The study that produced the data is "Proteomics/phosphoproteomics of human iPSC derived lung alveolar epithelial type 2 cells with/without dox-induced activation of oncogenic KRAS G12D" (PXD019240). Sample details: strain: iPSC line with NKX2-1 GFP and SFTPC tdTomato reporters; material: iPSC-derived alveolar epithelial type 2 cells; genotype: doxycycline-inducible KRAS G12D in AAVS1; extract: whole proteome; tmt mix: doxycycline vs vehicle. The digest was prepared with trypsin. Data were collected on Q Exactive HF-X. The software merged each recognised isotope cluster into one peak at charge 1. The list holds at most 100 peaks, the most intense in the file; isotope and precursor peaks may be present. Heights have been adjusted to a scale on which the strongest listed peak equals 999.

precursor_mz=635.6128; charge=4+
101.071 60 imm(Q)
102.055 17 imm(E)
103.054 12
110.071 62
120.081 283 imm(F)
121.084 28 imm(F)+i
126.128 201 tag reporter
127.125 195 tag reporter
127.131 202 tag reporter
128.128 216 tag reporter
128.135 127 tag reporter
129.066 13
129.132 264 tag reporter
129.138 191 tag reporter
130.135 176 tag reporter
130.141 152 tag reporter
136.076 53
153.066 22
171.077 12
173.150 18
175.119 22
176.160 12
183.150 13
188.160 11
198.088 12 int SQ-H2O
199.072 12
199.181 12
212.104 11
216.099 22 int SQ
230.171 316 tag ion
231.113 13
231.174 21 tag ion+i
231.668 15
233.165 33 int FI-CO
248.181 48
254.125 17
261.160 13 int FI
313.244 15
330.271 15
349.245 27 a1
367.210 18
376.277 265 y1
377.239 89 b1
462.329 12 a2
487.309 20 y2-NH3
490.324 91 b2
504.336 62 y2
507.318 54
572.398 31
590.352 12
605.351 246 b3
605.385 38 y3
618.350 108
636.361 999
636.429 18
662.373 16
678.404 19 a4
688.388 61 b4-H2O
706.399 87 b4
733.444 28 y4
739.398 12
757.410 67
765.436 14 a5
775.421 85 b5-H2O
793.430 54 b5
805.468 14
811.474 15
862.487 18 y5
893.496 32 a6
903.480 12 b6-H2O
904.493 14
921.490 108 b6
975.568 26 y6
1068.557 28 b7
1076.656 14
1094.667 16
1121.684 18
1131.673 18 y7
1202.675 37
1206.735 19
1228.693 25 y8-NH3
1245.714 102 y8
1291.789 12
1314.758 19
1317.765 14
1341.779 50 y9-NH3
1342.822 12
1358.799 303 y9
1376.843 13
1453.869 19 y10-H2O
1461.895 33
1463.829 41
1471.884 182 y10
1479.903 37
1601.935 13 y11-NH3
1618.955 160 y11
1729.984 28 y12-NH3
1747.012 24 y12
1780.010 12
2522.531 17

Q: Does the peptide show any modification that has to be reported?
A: Yes, a TMT 6/10/11-plex tag on the N-terminus and a TMT 6/10/11-plex tag on K17.

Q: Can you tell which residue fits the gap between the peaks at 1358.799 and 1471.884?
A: Subtraction gives 113.085, which matches the residue mass of leucine or isoleucine (L/I) (113.084).

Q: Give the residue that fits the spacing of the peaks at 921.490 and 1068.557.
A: Difference 147.067, in line with phenylalanine (F) (residue mass 147.068).

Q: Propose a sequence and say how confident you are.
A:
* [TMT6plex]-FIDTSQFILNRLEQTQK[TMT6plex]	99%

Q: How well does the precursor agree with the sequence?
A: Taking 635.6126 as the calculated m/z, the error equals +0.4 ppm.

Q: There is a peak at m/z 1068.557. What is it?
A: The peak at m/z 1068.557 is assigned to b7, which represents the first 7 residues (FIDTSQF), charge 1+.

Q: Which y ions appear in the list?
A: y1, y2, y3, y4, y5, y6, y7, y8, y9, y10, y11 and y12.